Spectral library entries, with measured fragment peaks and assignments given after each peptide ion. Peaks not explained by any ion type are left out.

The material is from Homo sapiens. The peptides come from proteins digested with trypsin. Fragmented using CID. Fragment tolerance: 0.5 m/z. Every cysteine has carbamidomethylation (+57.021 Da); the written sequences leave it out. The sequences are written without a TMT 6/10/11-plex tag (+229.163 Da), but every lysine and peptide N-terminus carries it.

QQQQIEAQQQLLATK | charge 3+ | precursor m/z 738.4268
376.30: 392 [y(1)]
377.27: 86 [y(1) 13C]
477.32: 502 [y(2)]
478.33: 114 [y(2) 13C]
528.51: 38 [b(7)²⁺]
530.38: 166 [y(3)-H2O]
548.32: 353 [y(3)]
549.30: 134 [y(3) 13C]
643.40: 102 [y(4)-H2O]
656.27: 47 [b(9)²⁺]
661.38: 209 [y(4)]
662.52: 90 [y(4) 13C]
720.73: 323 [b(10)²⁺]
774.47: 52 [y(5)]
776.87: 796 [b(11)²⁺]
833.85: 999 [b(12)²⁺]
855.46: 56 [b(5)]
856.57: 33 [b(5) 13C]
869.42: 969 [b(13)²⁺]
902.50: 39 [y(6)]
910.98: 165 [b(14)-H2O²⁺ or b(14)-NH3²⁺]
919.98: 668 [b(14)²⁺]
984.50: 41 [b(6)]
1055.48: 32 [b(7)]
1183.64: 40 [b(8)]
P(correct): 99%